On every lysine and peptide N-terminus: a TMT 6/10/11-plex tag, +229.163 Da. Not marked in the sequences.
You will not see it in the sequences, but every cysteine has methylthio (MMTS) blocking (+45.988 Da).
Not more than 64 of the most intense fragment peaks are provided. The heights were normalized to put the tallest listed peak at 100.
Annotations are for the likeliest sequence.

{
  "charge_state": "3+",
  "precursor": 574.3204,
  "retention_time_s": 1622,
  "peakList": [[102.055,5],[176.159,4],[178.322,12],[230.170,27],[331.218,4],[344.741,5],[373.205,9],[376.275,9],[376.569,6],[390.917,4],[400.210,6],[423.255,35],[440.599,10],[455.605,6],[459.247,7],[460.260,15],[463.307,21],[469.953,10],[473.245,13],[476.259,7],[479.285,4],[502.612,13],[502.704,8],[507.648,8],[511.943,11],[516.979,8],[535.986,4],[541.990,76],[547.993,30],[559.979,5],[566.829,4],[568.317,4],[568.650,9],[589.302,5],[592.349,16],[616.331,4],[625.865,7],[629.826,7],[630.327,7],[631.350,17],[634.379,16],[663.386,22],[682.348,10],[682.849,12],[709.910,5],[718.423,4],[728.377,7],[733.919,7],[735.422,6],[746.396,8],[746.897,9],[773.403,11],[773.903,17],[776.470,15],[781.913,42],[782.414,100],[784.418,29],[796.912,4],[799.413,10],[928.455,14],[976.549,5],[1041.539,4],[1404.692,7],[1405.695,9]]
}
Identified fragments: 376.28: y1 +K, 463.31: y2 +S, 592.35: y3 +E, 663.39: y4 +A, 776.47: y5 +L, 976.55: y7 +AE, 566.83: y8²⁺ +R, 631.35: y9²⁺ +E, 331.22: b1 +T, 460.26: b2 +E, 589.30: b3 +E, 373.21: b4²⁺ +R, 473.25: b6²⁺ +AE, 629.83: b9²⁺ +LAE, 728.38: b4-NH3, 799.41: b5-NH3, 400.21: b5-NH3²⁺, 928.46: b6-NH3, 1041.54: b7-NH3, 568.32: precursor-H2O³⁺, 568.65: precursor-NH3³⁺, 102.06: imm. E, 230.17: intact tag, 630.33: b9²⁺ M+1
Best hit: TEERAELAESK - very strong, 99%
Modifications: only the fixed ones
Formula: C67[13C]8H127N17[15N]2O26
Error: -0.9 ppm
Share of listed intensity explained: 31%
Precursor neutral mass: 1719.939 Da
Order not fixed by the main ion series: A5-E6

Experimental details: The material is from Mus musculus. The sample: strain: C57BL/6J; material: quadriceps muscle; extract: TiO2 phosphopeptide enrichment (acetyl-lysine flow-through); sex: female; mixed groups: young, aged, aged + Corylin, pooled reference. Enzyme: trypsin. Instrument: Orbitrap Fusion Lumos.